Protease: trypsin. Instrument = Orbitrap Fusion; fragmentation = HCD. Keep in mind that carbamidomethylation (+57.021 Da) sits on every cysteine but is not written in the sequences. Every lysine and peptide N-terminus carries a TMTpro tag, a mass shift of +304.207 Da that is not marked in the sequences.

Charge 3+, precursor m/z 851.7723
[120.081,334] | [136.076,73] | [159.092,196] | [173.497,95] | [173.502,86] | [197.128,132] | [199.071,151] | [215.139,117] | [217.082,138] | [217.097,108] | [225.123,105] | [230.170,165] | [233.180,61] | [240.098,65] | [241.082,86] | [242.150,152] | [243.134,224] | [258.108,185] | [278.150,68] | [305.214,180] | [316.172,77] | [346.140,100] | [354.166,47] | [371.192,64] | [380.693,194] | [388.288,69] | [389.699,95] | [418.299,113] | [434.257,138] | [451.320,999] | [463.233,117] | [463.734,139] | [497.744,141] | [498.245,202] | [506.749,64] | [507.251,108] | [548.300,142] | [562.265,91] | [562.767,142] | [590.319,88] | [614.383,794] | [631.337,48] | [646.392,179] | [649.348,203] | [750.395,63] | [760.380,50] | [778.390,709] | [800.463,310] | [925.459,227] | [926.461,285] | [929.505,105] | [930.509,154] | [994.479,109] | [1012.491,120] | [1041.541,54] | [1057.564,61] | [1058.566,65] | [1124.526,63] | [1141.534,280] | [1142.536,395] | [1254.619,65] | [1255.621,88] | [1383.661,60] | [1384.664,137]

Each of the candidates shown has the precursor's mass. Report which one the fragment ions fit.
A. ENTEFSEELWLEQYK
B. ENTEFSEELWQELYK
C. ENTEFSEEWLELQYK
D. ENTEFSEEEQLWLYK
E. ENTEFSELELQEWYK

E, peptide ENTEFSELELQEWYK. Matched b and y ions: 10 for A, 10 for B, 9 for C, 9 for D and 14 for E.

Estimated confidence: near certain, 99%
Explained peaks: imm F 120.081, imm Y 136.076, imm W 159.092, int(SE-H2O) 199.071, int(EL-CO) 215.139, int(SE) 217.082, int(EL-H2O) 225.123, int(QE-H2O) 240.098, int(LQ) 242.150, int(EL) 243.134, int(QE) 258.108, intact tag 305.214, int(ELQ) 371.192, b1+ 434.257, y1+ 451.320, b2+ 548.300, y2+ 614.383, b3-H2O+ 631.337, b3+ 649.348, a4+ 750.395, b4-H2O+ 760.380, b4+ 778.390, y3+ 800.463, b5+ 925.459, y4+ 929.505, b6-H2O+ 994.479, b6+ 1012.491, y5+ 1057.564, y5+ iso1 1058.566, b7+ 1141.534, b7+ iso1 1142.536, b8+ 1254.619, b8+ iso1 1255.621, b9+ 1383.661